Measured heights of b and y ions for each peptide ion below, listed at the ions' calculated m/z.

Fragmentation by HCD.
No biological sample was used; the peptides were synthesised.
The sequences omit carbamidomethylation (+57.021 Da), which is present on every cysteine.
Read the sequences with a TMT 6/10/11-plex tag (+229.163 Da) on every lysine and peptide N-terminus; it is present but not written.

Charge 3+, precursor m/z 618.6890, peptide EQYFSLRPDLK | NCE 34
351.223	17	y4^2
359.213	23	b1
376.276	18	y1
429.274	4	y5^2
485.816	5	y6^2
487.271	16	b2
489.360	82	y2
529.332	5	y7^2
577.314	54	b7^2
602.866	7	y8^2
604.387	10	y3
625.840	2	b8^2
650.335	21	b3
683.354	100	b9^2
701.440	71	y4
748.427	23	y10^2
797.403	13	b4
884.435	15	b5
997.519	5	b6

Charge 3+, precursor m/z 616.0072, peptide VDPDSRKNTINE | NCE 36
148.060	4	y1
262.103	5	y2
329.239	5	b1
444.266	53	b2
541.318	1	b3
552.322	1	y7^2
595.838	100	y8^2
656.345	43	b4
685.893	1	b8^2
701.878	47	y10^2
736.417	3	b9^2
759.391	2	y11^2
792.959	1	b10^2

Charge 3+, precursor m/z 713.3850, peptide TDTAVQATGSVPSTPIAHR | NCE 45
175.119	27	y1
312.178	4	y2
331.218	7	b1
383.215	8	y3
446.245	23	b2
489.280	3	y9^2
547.292	32	b3
593.352	16	y5
618.330	100	b4
694.399	4	y6
717.398	49	b5
781.432	6	y7
845.457	18	b6
878.484	35	y8
916.494	6	b7
977.553	2	y9
1017.541	2	b8
1064.585	2	y10
1074.563	2	b9
1121.606	2	y11
1293.691	1	y13

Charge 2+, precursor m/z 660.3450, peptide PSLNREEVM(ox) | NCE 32
166.053	28	y1
265.122	10	y2
399.245	9	b5^2
414.255	8	b2
463.766	15	b6^2
527.339	16	b3
528.288	100	b7^2
577.822	53	b8^2
641.382	15	b4
679.308	3	y5
906.435	2	y7
993.467	5	y8
1055.568	7	b7
1154.637	4	b8

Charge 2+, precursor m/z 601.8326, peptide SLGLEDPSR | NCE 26
175.119	5	y1
317.202	2	b1
359.204	100	y3
430.286	2	b2
474.231	4	y4
600.392	1	b4
729.434	4	b5
844.461	45	b6

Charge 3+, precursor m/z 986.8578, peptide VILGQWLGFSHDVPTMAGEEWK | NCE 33
329.239	8	b1
376.276	11	y1
442.323	6	b2
555.407	7	b3
562.355	11	y2
612.428	2	b4
639.323	4	y9^2
688.858	2	y10^2
691.398	7	y3
734.419	7	b11^2
740.487	12	b5
791.933	100	b12^2
814.901	6	y12^2
820.440	3	y4
841.467	50	b13^2
877.462	16	y5
889.993	2	b14^2
926.566	10	b6
940.517	3	b15^2
948.499	11	y6
960.462	2	y15^2
1039.650	10	b7
1079.539	5	y7
1096.672	6	b8
1134.588	2	b19^2
1180.587	4	y8
1199.109	2	b20^2
1243.740	6	b9
1277.640	52	y9
1315.667	2	y21^2
1330.772	4	b10
1376.708	5	y10
1491.735	3	y11

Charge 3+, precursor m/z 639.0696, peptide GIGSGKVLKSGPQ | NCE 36
147.076	11	y1
244.129	100	y2
287.192	63	b1
301.151	23	y3
388.183	14	y4
400.276	54	b2
457.297	17	b3
479.300	6	y7^2
479.808	54	b6^2
529.342	60	b7^2
544.329	11	b4
585.884	43	b8^2
601.351	6	b5
657.929	3	y8^2
686.440	40	y9^2
729.956	20	y10^2
745.441	31	y5
758.467	60	y11^2
764.513	11	b9^2
808.029	11	b10^2
815.009	17	y12^2
836.540	14	b11^2
858.525	26	y6
957.593	11	y7
958.609	9	b6
1057.677	6	b7
1170.761	6	b8

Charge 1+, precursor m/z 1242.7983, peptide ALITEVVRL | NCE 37
288.203	6	y2
301.207	48	b1
387.271	7	y3
414.291	92	b2
486.340	22	y4
527.375	68	b3
615.382	5	y5
628.423	37	b4
716.430	5	y6
757.466	100	b5
829.514	5	y7
856.534	60	b6
942.598	3	y8
955.603	33	b7
1111.704	11	b8